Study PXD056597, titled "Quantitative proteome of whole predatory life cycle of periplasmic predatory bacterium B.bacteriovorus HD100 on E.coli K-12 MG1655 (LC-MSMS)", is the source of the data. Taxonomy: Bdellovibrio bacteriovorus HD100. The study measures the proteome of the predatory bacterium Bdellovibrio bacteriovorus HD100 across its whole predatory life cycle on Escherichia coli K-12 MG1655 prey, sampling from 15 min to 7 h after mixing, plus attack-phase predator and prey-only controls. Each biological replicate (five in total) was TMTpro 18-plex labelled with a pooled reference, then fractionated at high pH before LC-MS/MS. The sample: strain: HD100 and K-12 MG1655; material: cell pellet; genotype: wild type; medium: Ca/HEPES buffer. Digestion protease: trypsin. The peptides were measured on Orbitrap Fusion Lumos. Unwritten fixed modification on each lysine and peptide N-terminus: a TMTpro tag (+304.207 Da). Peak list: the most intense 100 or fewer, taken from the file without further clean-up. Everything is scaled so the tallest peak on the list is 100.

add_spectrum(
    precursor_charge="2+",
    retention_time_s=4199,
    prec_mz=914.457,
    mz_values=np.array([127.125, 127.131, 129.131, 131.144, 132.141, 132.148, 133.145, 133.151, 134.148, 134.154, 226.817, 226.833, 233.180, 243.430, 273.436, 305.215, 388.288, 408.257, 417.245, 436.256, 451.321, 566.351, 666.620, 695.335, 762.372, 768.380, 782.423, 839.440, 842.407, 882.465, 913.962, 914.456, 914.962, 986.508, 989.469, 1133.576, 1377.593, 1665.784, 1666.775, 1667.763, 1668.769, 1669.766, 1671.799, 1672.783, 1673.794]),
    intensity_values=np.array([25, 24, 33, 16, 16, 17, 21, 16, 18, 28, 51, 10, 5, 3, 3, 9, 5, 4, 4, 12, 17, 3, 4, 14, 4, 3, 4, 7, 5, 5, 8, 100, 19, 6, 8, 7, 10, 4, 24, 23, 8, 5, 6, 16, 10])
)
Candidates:
1. MSGDFFGSEDK (near certain)
Bonds covered: 7 of 10
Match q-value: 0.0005
Protein: Signal peptide peptidase (sppA, Q6MP04)
Position in protein: 25-35
Taxon: Bdellovibrio bacteriovorus
Neutral mass: 1826.899 Da
Order taken from the database: S2-D4, S8-E9
Peak annotations:
* 914.456 = precursor++
* 129.131 = tag reporter
* 134.154 = tag reporter
* 127.125 = tag reporter
* 127.131 = tag reporter
* 133.145 = tag reporter
* 914.962 = precursor++ 13C
* 134.148 = tag reporter
* 132.148 = tag reporter
* 451.321 = y1
* 132.141 = tag reporter
* 133.151 = tag reporter
* 131.144 = tag reporter
* 695.335 = b4
* 436.256 = b1
* 1377.593 = b10
* 305.215 = intact tag
* 989.469 = b6
* 1133.576 = y7
* 839.440 = y5
* 986.508 = y6
* 842.407 = b5
* 782.423 = y4
* 408.257 = a1
* 566.351 = y2